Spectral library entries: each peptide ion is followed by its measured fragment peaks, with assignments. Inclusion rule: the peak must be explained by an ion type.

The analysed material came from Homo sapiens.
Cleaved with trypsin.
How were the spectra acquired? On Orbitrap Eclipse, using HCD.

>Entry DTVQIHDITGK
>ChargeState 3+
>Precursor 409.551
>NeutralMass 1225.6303
86.096 [0.21] = L/I immonium
88.039 [0.09] = a1+
110.071 [0.40] = H immonium
129.102 [0.63] = y1-H2O+
130.086 [0.35] = y1-NH3+
147.112 [0.41] = y1+
187.107 [0.28] = y2-NH3+
189.087 [0.56] = a2+
199.071 [0.10] = b2-H2O+
201.123 [0.22] = y4-NH3++
204.134 [0.15] = y2+
217.082 [0.27] = b2+
228.134 [0.20] = VQ internal
253.093 [0.25] = HD internal
305.182 [0.16] = y3+
335.681 [0.11] = y6++
366.178 [0.18] = IHD internal
392.217 [0.14] = y7++
403.545 [0.55] = p-H2O+++
418.266 [0.08] = y4+
447.247 [0.19] = y8-H2O++
447.742 [0.31] = y8-NH3++
456.252 [0.24] = y8++
505.786 [1.00] = y9++
533.293 [0.19] = y5+
540.273 [0.17] = b5-NH3+
670.354 [0.18] = y6+
783.439 [0.11] = y7+
Match confidence: almost certain

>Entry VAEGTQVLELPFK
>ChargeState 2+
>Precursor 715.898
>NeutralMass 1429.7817
102.055 [0.16] = E immonium
120.080 [0.62] = F immonium
129.102 [0.31] = y1-H2O+
130.086 [0.31] = y1-NH3+
143.117 [0.59] = a2+
147.112 [0.32] = y1+
171.112 [0.45] = b2+
173.092 [0.10] = AE-CO internal
185.165 [0.13] = VL-CO internal
187.071 [0.11] = EG internal
201.087 [0.19] = AE internal
213.161 [0.10] = VL internal
243.133 [0.13] = LE internal
294.183 [0.17] = y2+
300.157 [0.12] = b3+
358.213 [0.13] = LPF internal
391.234 [1.00] = y3+
504.320 [0.42] = y4+
633.366 [0.29] = y5+
685.350 [0.13] = b7+
706.898 [0.32] = p-H2O++
746.445 [0.71] = y6+
845.518 [0.40] = y7+
927.484 [0.13] = b9+
973.577 [0.17] = y8+
1040.543 [0.18] = b10+
1074.620 [0.15] = y9+
1131.641 [0.41] = y10+
1260.700 [0.18] = y11+
Match confidence: almost certain

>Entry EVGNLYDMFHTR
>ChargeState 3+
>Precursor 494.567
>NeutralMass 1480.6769
102.055 [0.12] = a1+
110.070 [0.46] = H immonium
120.080 [0.92] = F immonium
136.075 [0.68] = Y immonium
172.070 [0.38] = GN internal
175.117 [0.31] = y1+
201.122 [0.89] = a2+
211.106 [0.31] = b2-H2O+
229.116 [0.19] = b2+
239.113 [0.09] = HT internal
276.166 [0.21] = y2+
279.095 [0.16] = YD internal
346.168 [0.24] = y5++
382.167 [0.23] = b4-H2O+
403.680 [0.67] = y6++
413.222 [0.34] = y3+
485.213 [1.00] = y7++
488.559 [0.36] = p-H2O+++
541.753 [0.49] = y8++
560.285 [0.34] = y4+
618.771 [0.53] = y10-NH3++
627.285 [0.61] = y10++
691.327 [0.36] = y5+
806.351 [0.59] = y6+
969.408 [0.22] = y7+
Match confidence: almost certain